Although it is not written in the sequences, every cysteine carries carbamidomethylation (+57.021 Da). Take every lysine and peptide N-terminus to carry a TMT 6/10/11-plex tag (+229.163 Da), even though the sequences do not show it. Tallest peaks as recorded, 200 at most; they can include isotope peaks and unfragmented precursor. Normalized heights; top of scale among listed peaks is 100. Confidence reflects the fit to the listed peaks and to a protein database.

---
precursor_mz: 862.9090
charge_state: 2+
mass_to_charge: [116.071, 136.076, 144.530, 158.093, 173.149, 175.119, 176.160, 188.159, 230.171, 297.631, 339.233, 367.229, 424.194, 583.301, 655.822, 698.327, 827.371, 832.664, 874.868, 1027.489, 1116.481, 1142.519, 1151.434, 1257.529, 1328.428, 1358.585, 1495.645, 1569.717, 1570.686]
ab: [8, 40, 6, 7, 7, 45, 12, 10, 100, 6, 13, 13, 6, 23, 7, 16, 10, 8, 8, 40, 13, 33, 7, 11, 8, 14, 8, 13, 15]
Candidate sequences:
1. HTDDEMTGYVATR	firm, 99%
Modifications: only the fixed ones
Elemental formula: C69[13C]4H114N19[15N]O26S
Theoretical neutral mass: 1723.8038 Da
Mass error: -0.2 ppm
Intensity explained: 75%
Bond coverage: 7 of 12
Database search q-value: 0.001
Residues whose order the peaks leave open: M6-G8, Y9-T12
Interpreted peaks:
mz,ion
175.119,y1
1027.489,y9
1142.519,y10
1257.529,y11
1358.585,y12
367.229,b1
583.301,b3
698.327,b4
827.371,b5
1116.481,b8
158.093,y1-NH3
339.233,a1
136.076,imm. Y
230.171,tag ion

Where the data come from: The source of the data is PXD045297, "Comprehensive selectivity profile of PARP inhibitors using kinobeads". In terms of species, the sample is from Homo sapiens. The sample: material: lysate mix of HEK293, K-562, HepG2 cells and placenta; method: kinobeads pull-down, TMT labelled. Protein digestion was performed with trypsin.